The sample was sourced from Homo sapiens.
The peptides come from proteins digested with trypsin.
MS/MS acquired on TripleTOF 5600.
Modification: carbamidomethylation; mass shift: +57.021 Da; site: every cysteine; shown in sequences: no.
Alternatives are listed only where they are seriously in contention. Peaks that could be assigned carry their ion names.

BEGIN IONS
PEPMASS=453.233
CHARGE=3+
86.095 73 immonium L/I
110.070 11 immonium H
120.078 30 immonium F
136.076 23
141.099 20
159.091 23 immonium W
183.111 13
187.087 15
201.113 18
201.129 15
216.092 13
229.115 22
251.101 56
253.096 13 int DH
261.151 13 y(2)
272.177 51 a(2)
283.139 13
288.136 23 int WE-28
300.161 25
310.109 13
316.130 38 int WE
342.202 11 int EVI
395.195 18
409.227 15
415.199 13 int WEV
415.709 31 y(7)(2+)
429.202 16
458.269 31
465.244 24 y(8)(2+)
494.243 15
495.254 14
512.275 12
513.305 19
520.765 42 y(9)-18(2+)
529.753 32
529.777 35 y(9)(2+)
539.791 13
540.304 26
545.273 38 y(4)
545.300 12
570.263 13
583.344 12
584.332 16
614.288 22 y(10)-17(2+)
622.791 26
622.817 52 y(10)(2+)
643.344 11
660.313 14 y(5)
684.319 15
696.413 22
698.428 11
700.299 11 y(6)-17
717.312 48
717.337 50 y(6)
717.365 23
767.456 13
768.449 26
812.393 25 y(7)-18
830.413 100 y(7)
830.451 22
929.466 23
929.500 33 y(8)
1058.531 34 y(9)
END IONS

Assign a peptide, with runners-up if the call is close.
IWEVIGDHFNK, secure

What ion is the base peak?
Peak at m/z 830.413, assigned y(7): the last 7 residues (IGDHFNK), charge 1+.

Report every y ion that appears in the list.
y2, y4, y5, y6, y7, y8, y9 and y10.

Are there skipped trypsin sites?
Zero missed sites.